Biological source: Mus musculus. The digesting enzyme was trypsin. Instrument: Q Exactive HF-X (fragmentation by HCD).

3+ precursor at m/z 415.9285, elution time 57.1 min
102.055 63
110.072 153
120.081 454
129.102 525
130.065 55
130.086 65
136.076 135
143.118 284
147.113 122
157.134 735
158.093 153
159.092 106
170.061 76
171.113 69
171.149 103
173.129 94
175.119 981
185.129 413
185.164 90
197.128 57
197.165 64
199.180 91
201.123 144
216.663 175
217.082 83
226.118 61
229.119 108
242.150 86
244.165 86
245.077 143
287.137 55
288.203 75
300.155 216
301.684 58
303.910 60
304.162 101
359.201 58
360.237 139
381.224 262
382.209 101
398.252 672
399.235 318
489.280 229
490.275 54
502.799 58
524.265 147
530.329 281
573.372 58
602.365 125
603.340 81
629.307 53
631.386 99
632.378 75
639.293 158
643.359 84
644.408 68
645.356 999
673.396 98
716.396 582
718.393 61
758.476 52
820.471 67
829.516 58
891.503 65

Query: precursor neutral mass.
M = (m/z − 1.00728) × 3 = 1244.764 Da.

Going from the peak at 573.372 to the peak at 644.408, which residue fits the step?
Here the gap is 71.036, a match for alanine (A) with its residue mass of 71.037.

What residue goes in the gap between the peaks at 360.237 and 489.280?
A difference of 129.043 is observed; it matches glutamate (E), residue mass 129.043.

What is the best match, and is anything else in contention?
- KIIAFALEGKR (confidence 0.99)

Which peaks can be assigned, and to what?
immonium E 102.06, immonium F 120.08, y(1)-NH3 158.09, y(1) 175.12, LEG internal 300.16, y(5)²⁺ 301.68, y(3) 360.24, y(4) 489.28, y(9)²⁺ 502.80, b(5) 573.37, y(5) 602.37, b(6) 644.41, y(6) 673.40, y(7) 820.47, y(8) 891.50

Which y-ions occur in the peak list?
y1, y3, y4, y5, y6, y7, y8 and y9.

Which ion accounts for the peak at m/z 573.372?
The peak at m/z 573.372 belongs to b(5), i.e. the first 5 residues (KIIAF), charge 1+.

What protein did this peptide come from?
Trans-Golgi network integral membrane protein 1 (Tgoln1, Q62313), residues 324 to 334 (not unique: other genes encoding it, 1).

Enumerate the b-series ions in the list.
b5 and b6.